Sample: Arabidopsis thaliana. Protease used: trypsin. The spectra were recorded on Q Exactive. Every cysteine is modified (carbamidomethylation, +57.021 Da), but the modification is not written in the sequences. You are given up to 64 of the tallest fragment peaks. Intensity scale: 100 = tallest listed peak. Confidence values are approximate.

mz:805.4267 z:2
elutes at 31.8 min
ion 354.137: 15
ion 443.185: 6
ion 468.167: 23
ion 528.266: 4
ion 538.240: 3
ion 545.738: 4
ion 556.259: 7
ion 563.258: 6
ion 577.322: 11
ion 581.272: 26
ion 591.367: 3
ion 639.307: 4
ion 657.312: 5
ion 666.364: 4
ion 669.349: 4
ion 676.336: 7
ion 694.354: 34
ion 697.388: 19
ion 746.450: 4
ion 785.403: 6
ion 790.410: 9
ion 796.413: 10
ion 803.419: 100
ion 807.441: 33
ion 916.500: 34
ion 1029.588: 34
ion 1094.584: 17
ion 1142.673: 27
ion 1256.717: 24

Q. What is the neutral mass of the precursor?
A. Neutral mass: 1608.839 Da; formula: (m/z − 1.00728) × 2.

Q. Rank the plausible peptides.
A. TDHNLLIPESELTK, probability 0.99

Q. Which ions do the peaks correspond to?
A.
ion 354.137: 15 [n/a]
ion 443.185: 6 [n/a]
ion 468.167: 23 [n/a]
ion 528.266: 4 [n/a]
ion 538.240: 3 [n/a]
ion 545.738: 4 [n/a]
ion 556.259: 7 [n/a]
ion 563.258: 6 [b5-H2O]
ion 577.322: 11 [y5]
ion 581.272: 26 [b5]
ion 591.367: 3 [n/a]
ion 639.307: 4 [n/a]
ion 657.312: 5 [int(PESELT)]
ion 666.364: 4 [a6]
ion 669.349: 4 [n/a]
ion 676.336: 7 [n/a]
ion 694.354: 34 [b6]
ion 697.388: 19 [y12^2+]
ion 746.450: 4 [n/a]
ion 785.403: 6 [y7-H2O]
ion 790.410: 9 [b7-NH3]
ion 796.413: 10 [n/a]
ion 803.419: 100 [y7]
ion 807.441: 33 [b7]
ion 916.500: 34 [y8]
ion 1029.588: 34 [y9]
ion 1094.584: 17 [n/a]
ion 1142.673: 27 [y10]
ion 1256.717: 24 [y11]

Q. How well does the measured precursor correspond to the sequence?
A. The calculated m/z is 805.4252, so the error is +1.8 ppm.